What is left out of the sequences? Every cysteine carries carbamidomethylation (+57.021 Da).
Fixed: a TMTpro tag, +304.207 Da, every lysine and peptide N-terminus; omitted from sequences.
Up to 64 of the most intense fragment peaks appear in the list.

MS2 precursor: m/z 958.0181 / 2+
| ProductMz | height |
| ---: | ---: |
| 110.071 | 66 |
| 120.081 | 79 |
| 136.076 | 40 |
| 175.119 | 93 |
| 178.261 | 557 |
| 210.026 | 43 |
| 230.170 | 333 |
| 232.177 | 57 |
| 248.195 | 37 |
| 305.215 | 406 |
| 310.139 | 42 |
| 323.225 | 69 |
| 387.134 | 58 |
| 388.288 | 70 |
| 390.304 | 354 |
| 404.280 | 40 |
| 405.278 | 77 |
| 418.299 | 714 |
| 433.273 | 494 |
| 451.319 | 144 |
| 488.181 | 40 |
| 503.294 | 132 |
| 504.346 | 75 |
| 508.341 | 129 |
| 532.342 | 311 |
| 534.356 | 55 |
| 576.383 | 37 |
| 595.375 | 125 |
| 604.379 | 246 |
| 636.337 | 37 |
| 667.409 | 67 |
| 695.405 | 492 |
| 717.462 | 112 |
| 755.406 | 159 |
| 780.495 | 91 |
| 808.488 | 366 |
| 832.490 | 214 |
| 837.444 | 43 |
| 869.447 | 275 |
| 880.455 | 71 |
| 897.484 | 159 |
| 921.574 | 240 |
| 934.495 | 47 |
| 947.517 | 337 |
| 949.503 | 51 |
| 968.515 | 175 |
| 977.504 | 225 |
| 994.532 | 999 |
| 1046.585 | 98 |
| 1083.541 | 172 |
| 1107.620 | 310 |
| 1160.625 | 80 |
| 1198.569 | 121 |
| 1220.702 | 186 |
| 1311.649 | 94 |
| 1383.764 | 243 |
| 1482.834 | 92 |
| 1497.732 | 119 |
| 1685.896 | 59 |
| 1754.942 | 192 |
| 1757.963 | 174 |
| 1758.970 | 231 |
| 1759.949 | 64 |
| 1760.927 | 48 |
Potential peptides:
  IWLDDVNCSGK (secure, 99%)
Formula: C72[13C]14H137N17[15N]4O25S
Mass error: +2.6 ppm
Share of listed intensity explained: 37%
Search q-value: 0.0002
Source protein: CD5 antigen-like (Cd5l, Q9QWK4)
Species: Mus musculus
Measured neutral mass: 1914.022 Da
Order not fixed by the main ion series: none
Identified fragments:
451.319: y1
508.341: y2
595.375: y3
755.406: y4
869.447: y5
968.515: y6
1083.541: y7
1198.569: y8
1311.649: y9
1497.732: y10
418.299: b1
604.379: b2
717.462: b3
832.490: b4
947.517: b5
1046.585: b6
1160.625: b7
390.304: a1
576.383: a2
949.503: parent-NH3++
305.215: cleaved tag

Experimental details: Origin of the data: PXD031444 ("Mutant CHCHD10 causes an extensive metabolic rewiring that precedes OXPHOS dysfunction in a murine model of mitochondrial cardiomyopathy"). Organism of origin: Mus musculus. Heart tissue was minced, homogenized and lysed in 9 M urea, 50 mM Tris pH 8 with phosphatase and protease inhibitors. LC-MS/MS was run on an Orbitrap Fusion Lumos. Recorded for this sample: material: heart. The sample was digested using trypsin. Instrument and fragmentation method: Orbitrap Fusion Lumos, HCD.